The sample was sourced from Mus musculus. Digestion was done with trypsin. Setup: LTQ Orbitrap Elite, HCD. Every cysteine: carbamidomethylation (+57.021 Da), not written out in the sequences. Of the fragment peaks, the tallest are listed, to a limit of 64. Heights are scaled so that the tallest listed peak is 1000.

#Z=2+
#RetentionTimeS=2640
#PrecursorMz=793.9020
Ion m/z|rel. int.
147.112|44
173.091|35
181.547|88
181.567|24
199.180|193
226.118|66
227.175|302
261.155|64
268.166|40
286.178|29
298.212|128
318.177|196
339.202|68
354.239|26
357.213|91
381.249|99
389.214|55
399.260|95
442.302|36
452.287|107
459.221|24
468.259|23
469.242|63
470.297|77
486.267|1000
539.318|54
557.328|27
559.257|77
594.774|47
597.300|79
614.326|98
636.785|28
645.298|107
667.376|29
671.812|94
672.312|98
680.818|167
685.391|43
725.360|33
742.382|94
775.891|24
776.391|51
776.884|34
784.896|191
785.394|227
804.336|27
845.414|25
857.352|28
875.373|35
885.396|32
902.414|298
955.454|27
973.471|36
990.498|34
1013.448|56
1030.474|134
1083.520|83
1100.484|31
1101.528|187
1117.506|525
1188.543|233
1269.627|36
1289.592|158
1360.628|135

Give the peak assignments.
147.112: y1, 173.091: internal-AT, 199.180: a2, 226.118: internal-QP, 227.175: b2, 261.155: y2, 268.166: internal-LAT-H2O, 286.178: internal-LAT, 298.212: b3, 318.177: y3, 357.213: internal-LATA, 381.249: b4-H2O, 389.214: y4, 399.260: b4, 442.302: a5, 452.287: b5-H2O, 469.242: y5-NH3, 470.297: b5, 486.267: y5, 539.318: b6-H2O, 557.328: b6, 559.257: y10++, 594.774: y11++, 597.300: y6-NH3, 614.326: y6, 636.785: y12-NH3++, 645.298: y12++, 667.376: b7-H2O, 671.812: y13-H2O++, 672.312: y13-H2O++ M+1, 680.818: y13++, 685.391: b7, 725.360: y7-NH3, 742.382: y7, 784.896: precursor-H2O++, 785.394: precursor-NH3++, 845.414: b8, 885.396: y8-NH3, 902.414: y8, 973.471: b9, 1013.448: y9-NH3, 1030.474: y9, 1083.520: b10-H2O, 1100.484: y10-NH3, 1101.528: b10, 1117.506: y10, 1188.543: y11, 1269.627: b12, 1289.592: y12, 1360.628: y13

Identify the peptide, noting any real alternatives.
LLATASQCQQPAGNK, 0.99

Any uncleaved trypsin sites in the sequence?
There are none.

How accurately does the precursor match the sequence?
Against the calculated m/z of 793.9014, the error is +0.8 ppm.

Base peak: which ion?
Identity of m/z 486.267: y5 - the last 5 residues (PAGNK), charge 1+.